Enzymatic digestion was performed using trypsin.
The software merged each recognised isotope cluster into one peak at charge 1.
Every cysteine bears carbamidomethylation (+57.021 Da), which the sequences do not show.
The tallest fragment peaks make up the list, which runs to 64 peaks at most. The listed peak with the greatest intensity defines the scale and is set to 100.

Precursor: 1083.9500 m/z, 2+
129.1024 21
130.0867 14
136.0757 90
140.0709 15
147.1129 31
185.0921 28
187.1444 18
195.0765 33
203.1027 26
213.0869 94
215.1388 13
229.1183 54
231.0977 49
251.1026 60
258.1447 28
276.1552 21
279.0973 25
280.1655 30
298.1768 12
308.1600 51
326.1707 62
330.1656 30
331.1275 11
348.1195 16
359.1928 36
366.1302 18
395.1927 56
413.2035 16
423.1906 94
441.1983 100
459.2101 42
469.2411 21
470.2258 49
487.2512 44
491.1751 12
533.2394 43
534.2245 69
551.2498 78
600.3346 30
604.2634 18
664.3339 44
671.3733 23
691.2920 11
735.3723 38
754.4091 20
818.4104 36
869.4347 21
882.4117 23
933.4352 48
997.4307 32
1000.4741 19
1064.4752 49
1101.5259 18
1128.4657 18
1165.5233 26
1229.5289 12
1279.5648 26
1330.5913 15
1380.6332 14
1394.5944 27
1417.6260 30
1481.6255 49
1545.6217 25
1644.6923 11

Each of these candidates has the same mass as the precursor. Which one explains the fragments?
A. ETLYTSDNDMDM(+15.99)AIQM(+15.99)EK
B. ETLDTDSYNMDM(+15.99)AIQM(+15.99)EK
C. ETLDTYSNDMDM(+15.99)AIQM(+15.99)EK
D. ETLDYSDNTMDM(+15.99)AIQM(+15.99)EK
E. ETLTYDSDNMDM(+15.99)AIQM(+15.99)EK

Option D: ETLDYSDNTMDM(+15.99)AIQM(+15.99)EK.

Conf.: 99%
Explained peaks: 129.1024 = y1-H2O+, 130.0867 = y1-NH3+, 136.0757 = imm Y, 147.1129 = y1+, 187.1444 = internal TL-CO, 203.1027 = a2+, 213.0869 = b2-H2O+, 215.1388 = internal TL, 229.1183 = internal LD, 231.0977 = b2+, 251.1026 = internal YS, 258.1447 = y2-H2O+, 276.1552 = y2+, 279.0973 = internal DY, 326.1707 = b3-H2O+, 330.1656 = internal TLD, 331.1275 = internal DNT, 348.1195 = internal TMD, 359.1928 = y3-CH4SO+, 366.1302 = internal DYS, 423.1906 = y3+, 441.1983 = b4-H2O+, 459.2101 = b4+, 487.2512 = y4-CH4SO+, 533.2394 = y4-H2O+, 534.2245 = y4-NH3+, 551.2498 = y4+, 600.3346 = y5-CH4SO+, 604.2634 = b5-H2O+, 664.3339 = y5+, 671.3733 = y6-CH4SO+, 691.2920 = b6-H2O+, 735.3723 = y6+, 818.4104 = y7-CH4SO+, 882.4117 = y7+, 933.4352 = y8-CH4SO+, 997.4307 = y8+, 1064.4752 = y9-CH4SO+, 1128.4657 = y9+, 1165.5233 = y10-CH4SO+, 1229.5289 = y10+, 1279.5648 = y11-CH4SO+, 1394.5944 = y12-CH4SO+, 1481.6255 = y13-CH4SO+, 1545.6217 = y13+, 1644.6923 = y14-CH4SO+